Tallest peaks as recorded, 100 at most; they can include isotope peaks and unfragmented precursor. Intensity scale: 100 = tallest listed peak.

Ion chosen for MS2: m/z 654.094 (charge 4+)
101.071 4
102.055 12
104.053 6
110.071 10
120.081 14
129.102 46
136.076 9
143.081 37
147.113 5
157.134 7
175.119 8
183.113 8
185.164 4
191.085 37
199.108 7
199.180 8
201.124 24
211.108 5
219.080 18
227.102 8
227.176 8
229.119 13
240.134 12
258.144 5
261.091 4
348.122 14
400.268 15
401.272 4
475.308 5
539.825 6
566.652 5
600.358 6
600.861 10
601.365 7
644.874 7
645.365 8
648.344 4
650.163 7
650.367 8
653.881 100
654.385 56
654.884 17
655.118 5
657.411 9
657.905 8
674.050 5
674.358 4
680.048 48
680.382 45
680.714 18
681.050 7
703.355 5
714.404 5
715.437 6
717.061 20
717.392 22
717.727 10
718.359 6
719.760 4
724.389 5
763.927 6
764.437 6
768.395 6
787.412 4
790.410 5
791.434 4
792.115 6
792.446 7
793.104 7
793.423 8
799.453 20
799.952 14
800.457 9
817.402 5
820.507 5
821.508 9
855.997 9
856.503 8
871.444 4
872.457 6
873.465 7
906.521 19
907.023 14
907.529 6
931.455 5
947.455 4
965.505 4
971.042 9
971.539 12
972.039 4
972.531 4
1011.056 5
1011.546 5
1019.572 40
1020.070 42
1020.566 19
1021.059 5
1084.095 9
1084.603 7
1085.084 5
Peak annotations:
102.055	E immonium
104.053	M immonium
129.102	y1-H2O
147.113	y1
191.085	a2
219.080	b2
258.144	y2-H2O
348.122	b3
680.048	y18+++
680.382	y18+++ isotope
680.714	y18+++ 2nd isotope
681.050	y18+++ 3rd isotope
714.404	y12++
763.927	y13++
799.453	y14++
799.952	y14++ isotope
800.457	y14++ 2nd isotope
817.402	y7
855.997	y15++
856.503	y15++ isotope
906.521	y16++
907.023	y16++ isotope
907.529	y16++ 2nd isotope
931.455	y8
971.042	y17++
971.539	y17++ isotope
972.039	y17++ 2nd isotope
1011.056	y18-NH3++
1019.572	y18++
1020.070	y18++ isotope
1020.566	y18++ 2nd isotope
1021.059	y18++ 3rd isotope
1084.095	y19++
1084.603	y19++ isotope
Hits:
1. SMEVEPETLAVLRKVNALNNEEK [99%]
Elemental formula: C111H189N31O39S
Calculated monoisotopic mass: 2612.3480 Da
Share of listed intensity explained: 44%
Protein match: site-specific DNA-methyltransferase (adenine-specific) (Amuc_1915, B2UNL2)
Location: 716-738
Organism: Akkermansia muciniphila
Precursor neutral mass: 2612.347 Da
Stretches of unproven order: S1-M2, L12-V15, A17-E22

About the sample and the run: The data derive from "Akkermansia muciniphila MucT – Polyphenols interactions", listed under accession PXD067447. The sample derives from Akkermansia muciniphila ATCC BAA-835. The digest was prepared with trypsin. For these measurements the instrument was Orbitrap Exploris 480 and fragmentation was done by HCD.